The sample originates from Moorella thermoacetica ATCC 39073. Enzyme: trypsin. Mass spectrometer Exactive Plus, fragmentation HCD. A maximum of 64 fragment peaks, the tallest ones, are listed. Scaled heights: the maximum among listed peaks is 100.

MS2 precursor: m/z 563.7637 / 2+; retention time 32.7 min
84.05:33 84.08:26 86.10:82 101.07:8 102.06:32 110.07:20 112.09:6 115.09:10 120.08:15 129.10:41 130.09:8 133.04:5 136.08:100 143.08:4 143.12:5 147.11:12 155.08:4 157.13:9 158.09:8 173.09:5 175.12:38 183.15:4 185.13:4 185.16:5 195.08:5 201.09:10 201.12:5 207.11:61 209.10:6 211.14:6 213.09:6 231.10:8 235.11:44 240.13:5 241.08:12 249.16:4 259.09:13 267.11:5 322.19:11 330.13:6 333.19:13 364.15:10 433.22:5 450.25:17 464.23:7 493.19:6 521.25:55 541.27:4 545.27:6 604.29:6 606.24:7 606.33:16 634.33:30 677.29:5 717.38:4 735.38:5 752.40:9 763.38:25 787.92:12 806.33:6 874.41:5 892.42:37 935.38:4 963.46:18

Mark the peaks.
175.12: y1 +R
333.19: y3 +GT
464.23: y4 +M
521.25: y5 +G
634.33: y6 +I
763.38: y7 +E
892.42: y8 +E
963.46: y9 +A
235.11: b2 +YA
364.15: b3 +E
493.19: b4 +E
158.09: y1-17
874.41: y8-18
207.11: a2
173.09: int(AE-28)
201.09: int(AE)
231.10: int(EE-28)
241.08: int(EE-18)
259.09: int(EE)
330.13: int(AEE)
84.05: immonium E-18
86.10: immonium L/I
102.06: immonium E
112.09: immonium R-17
136.08: immonium Y

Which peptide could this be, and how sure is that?
1) YAEEIGMGTR [0.99]